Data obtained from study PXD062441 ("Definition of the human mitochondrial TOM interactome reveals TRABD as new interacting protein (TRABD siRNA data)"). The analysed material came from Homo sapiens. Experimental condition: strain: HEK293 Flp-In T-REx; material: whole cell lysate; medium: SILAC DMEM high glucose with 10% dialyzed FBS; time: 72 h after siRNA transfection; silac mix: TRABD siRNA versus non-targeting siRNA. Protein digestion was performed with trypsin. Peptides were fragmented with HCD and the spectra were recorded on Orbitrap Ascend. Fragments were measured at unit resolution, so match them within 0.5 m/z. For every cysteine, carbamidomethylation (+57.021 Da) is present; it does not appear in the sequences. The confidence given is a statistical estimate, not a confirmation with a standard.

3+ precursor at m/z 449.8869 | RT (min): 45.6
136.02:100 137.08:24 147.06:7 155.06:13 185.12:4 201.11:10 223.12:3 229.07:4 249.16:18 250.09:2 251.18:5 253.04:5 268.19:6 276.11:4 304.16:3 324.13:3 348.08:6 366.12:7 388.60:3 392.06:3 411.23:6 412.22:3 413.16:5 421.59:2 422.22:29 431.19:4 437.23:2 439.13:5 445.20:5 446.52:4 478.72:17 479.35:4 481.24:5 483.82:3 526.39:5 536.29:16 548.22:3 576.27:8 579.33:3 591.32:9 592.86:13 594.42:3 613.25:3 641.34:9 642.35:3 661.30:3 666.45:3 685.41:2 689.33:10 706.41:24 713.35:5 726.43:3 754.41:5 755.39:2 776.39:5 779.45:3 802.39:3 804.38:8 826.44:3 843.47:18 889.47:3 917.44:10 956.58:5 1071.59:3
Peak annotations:
155.06  y1
268.19  y2
591.32  y4
706.41  y5
843.47  y6
422.22  y6++
956.58  y7
478.72  y7++
1071.59  y8
536.29  y8++
592.86  y9++
917.44  b7
251.18  y2-NH3
689.33  y5-NH3
826.44  y6-NH3
249.16  a2
136.02  Y immonium
Ranked matches:
- YLDLHDCYLK(+8.01) (0.99)
Molecular formula: C55[13C]6H90N12[15N]2O18S | Theoretical neutral mass: 1346.6420 Da | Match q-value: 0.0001 | Source protein: Splicing factor 3A subunit 3 (SF3A3, Q12874) | Protein's organism: Homo sapiens | Residues whose order the peaks leave open: none